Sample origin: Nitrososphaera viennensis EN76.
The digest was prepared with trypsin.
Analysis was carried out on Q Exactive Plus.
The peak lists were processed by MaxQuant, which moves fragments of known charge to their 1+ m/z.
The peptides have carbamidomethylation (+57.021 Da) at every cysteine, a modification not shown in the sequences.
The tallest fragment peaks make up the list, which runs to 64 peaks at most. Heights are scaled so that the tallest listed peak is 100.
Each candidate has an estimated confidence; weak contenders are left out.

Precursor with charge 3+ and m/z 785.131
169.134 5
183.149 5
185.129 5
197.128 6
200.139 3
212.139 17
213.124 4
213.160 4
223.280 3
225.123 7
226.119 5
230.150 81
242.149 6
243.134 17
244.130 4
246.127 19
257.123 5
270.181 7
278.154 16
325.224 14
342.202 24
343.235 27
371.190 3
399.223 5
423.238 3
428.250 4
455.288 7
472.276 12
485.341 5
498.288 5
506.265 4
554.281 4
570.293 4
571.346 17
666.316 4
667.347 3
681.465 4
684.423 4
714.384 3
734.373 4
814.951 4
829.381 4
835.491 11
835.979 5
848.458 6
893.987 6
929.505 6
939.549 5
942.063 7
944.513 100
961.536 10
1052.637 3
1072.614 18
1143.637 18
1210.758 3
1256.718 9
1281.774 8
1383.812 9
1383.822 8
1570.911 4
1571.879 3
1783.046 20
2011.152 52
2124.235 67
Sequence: TKIEVLVADKLAKPIIDDIMK [99%]
Modified residues: none | Cleavages seen: 13 of 20 | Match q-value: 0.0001 | From protein: Nitrogen regulatory protein P-II (NVIE_014570, A0A060HJJ5) | Location: 61-81 | Organism: Nitrososphaera viennensis | Order not fixed by the main ion series: T1-K2, A8-K10, P14-I15, I16-D17, D18-I19, M20-K21
Annotated peaks:
ion	m/z
internal LA	185.13
internal AK	200.14
b2-H2O	212.14
b2-NH3	213.12
internal VL	213.16
internal IE-H2O	225.12
b2	230.15
internal IE	243.13
internal DK	244.13
y2	278.15
b3-H2O	325.22
internal IEV	342.20
b3	343.24
internal LVAD	399.22
internal ADKL	428.25
internal IEVL	455.29
b4	472.28
y4	506.27
internal PIIDD	554.28
b5	571.35
b6	684.42
y6	734.37
y15++	835.49
y8	944.51
y9	1072.61
y10	1143.64
b11	1210.76
y11	1256.72
b12	1281.77
y14	1570.91
y16	1783.05
y18	2011.15
y19	2124.24